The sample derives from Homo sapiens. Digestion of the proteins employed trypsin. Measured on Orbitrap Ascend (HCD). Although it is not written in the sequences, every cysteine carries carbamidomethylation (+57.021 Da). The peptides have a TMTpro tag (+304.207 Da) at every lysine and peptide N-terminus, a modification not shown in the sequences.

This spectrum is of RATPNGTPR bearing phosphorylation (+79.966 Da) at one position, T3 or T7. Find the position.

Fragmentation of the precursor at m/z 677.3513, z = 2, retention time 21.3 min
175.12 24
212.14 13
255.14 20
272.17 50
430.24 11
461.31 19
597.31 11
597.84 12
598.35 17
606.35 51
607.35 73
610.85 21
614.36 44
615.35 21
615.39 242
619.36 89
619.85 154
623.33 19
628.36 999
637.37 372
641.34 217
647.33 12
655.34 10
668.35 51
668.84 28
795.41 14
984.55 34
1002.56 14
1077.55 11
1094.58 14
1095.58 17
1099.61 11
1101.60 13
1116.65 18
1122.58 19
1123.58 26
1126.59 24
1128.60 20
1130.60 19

T3 fits y4 at 430.24 and y6 at 641.34; the alternative, T7, fails to. site: T3 | peptide: RAT[Phospho]PNGTPR.

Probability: 0.99
Marked peaks:
| m/z | ion |
|---|---|
| 175.12 | y1 |
| 255.14 | y2-NH3 |
| 272.17 | y2 |
| 430.24 | y4 |
| 461.31 | b1 |
| 615.39 | b3-H3PO4 |
| 623.33 | y6-H2O |
| 628.36 | parent-H3PO4^2 |
| 641.34 | y6 |
| 668.35 | parent-H2O^2 |
| 668.84 | parent-NH3^2 |
| 795.41 | y8-H3PO4 |
| 984.55 | b7-H3PO4 |